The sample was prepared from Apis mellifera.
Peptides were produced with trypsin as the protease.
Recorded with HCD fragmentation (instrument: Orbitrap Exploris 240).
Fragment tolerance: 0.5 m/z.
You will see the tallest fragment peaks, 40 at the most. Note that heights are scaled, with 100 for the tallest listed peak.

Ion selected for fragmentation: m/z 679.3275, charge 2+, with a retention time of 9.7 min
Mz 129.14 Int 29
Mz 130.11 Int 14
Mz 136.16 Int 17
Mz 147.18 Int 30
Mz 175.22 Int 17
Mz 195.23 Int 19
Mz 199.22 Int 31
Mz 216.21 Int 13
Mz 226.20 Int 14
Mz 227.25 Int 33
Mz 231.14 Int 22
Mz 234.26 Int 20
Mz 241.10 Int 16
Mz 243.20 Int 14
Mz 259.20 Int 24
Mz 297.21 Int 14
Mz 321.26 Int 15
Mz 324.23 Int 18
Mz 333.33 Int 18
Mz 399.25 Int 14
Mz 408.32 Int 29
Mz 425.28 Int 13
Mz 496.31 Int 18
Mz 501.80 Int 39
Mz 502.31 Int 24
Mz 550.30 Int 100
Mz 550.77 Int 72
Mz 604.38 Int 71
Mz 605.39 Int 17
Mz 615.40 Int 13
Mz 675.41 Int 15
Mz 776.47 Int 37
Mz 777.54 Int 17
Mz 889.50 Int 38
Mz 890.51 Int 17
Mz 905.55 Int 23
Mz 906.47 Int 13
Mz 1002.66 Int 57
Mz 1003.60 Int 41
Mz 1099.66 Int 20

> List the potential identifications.
EEPPETAPVSSSK
Posterior probability: 99%
Also possible: none found

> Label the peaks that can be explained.
129.14 y1-H2O, 147.18 y1, 216.21 y2-H2O, 231.14 a2, 234.26 y2, 241.10 b2-H2O, 259.20 b2, 321.26 y3, 408.32 y4, 425.28 a4, 501.80 y10 2+, 550.30 y11 2+, 604.38 y6, 605.39 y6 13C, 675.41 y7, 776.47 y8, 777.54 y8 13C, 905.55 y9, 906.47 y9 13C, 1002.66 y10, 1003.60 y10 13C, 1099.66 y11

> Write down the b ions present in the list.
b2.

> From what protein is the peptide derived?
Cleavage and polyadenylation specificity factor subunit 6 (LOC551973, A0A7M7IIC5), residues 735 to 747.

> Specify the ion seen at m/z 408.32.
You are looking at y4 at m/z 408.32, which corresponds to the last 4 residues (SSSK), charge 1+.

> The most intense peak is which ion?
Assignment for m/z 550.30: y11 2+, i.e. the last 11 residues (PPETAPVSSSK), charge 2+.